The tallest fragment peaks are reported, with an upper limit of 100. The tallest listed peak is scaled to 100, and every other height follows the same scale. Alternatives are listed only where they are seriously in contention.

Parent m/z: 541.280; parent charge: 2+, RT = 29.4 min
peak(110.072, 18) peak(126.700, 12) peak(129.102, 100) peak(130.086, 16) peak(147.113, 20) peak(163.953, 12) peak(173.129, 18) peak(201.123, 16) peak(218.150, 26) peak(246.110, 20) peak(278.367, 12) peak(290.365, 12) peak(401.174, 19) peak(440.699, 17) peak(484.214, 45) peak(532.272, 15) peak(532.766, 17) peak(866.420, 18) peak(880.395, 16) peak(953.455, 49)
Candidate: KSEETFAAAK [90%]
Modifications: none
Elemental formula: C47H76N12O17
Theoretical neutral mass: 1080.5451 Da
Backbone bonds with an ion: 4 of 9
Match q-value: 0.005
From protein: glutamate-1-semialdehyde 2,1-aminomutase (LOC112278364, A0A2K1IAM0)
Residues: 63-72
Neutral mass: 1080.545 Da
Order not fixed by the main ion series: E3-A8
Identified fragments:
129.102	y1-H2O
130.086	y1-NH3
147.113	y1
201.123	y2-NH3
218.150	y2
532.272	parent-H2O²⁺
532.766	parent-NH3²⁺
866.420	y8
953.455	y9

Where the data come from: The sample analysed here came from Physcomitrium patens. Proteolysis was carried out with trypsin. Acquisition details: instrument Q Exactive, fragmentation HCD.